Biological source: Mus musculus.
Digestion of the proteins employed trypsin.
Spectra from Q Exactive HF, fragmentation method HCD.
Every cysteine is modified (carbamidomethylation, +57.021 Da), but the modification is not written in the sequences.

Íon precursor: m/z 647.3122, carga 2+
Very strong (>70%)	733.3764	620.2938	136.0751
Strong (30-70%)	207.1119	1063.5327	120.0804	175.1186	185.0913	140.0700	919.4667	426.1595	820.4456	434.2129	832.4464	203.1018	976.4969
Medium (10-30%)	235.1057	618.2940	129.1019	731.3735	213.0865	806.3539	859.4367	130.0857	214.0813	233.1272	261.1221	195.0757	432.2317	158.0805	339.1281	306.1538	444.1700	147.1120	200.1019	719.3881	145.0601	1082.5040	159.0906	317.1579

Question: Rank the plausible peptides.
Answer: ETSGSVLWQMR, 99%

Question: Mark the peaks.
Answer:
- int SG, 145.0601
- imm(W), 159.0906
- y1+, 175.1186
- a2+, 203.1018
- b2-H2O+, 213.0865
- y2+, 306.1538
- y3+, 434.2129
- b5-H2O+, 444.1700
- y4+, 620.2938
- y5+, 733.3764
- y6+, 832.4464
- y7+, 919.4667
- y8+, 976.4969
- y9+, 1063.5327